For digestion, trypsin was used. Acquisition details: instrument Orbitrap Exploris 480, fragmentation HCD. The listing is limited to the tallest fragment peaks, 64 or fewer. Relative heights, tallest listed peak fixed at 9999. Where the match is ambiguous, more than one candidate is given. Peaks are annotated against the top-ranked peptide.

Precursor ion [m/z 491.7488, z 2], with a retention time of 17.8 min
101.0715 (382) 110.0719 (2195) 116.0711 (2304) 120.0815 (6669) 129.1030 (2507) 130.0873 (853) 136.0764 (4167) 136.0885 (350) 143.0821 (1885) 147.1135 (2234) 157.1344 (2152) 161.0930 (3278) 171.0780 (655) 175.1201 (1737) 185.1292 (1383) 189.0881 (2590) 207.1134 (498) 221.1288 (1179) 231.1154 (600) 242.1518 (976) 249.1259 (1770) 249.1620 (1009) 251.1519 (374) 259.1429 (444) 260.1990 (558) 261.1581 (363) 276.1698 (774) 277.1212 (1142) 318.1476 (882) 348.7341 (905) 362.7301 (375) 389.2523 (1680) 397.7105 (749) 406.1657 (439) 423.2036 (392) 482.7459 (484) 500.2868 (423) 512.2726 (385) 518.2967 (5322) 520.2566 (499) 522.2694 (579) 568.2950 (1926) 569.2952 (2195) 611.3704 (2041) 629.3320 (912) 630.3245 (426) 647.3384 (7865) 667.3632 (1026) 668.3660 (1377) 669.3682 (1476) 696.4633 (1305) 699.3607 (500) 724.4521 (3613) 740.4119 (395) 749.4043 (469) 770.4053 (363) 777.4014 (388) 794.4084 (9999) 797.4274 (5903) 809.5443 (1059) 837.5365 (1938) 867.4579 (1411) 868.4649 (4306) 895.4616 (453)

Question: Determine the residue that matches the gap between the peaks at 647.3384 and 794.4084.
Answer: The distance between the peaks is 147.0700, which fits the residue mass of phenylalanine (F), 147.0684.

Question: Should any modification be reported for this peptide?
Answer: No, none to report.

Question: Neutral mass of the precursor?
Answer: The neutral mass is 981.483 Da, from (m/z − 1.00728) × 2.

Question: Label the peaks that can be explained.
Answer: y1 +R at 175.1201, y2 +T at 276.1698, y3 +I at 389.2523, y4 +E at 518.2967, y5 +E at 647.3384, y6 +F at 794.4084, y6^2+ at 397.7105, y7 +T at 895.4616, b2 +ST at 189.0881, y2-17 at 259.1429, y4-18 at 500.2868, y5-18 at 629.3320, b2-18 at 171.0780, b3-18 at 318.1476, a2 at 161.0930, p-18^2+ at 482.7459, int(TF-28) at 221.1288, int(TF-18) at 231.1154, int(TF) at 249.1259, int(FE) at 277.1212, int(FEE) at 406.1657, imm. F at 120.0815

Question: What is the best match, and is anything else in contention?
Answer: STFEEITR
Confidence: confident

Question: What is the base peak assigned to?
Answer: The m/z 794.4084 peak is y6, meaning the last 6 residues (FEEITR), charge 1+.

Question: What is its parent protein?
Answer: Large ribosomal subunit protein uL2 (rplB, A0A4P6HQK7, Solidesulfovibrio carbinolicus), residues 19 to 26.

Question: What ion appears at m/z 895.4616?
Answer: m/z: 895.4616 | Ion: y7 | Description: the last 7 residues (TFEEITR), charge 1+

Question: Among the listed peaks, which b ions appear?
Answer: b2.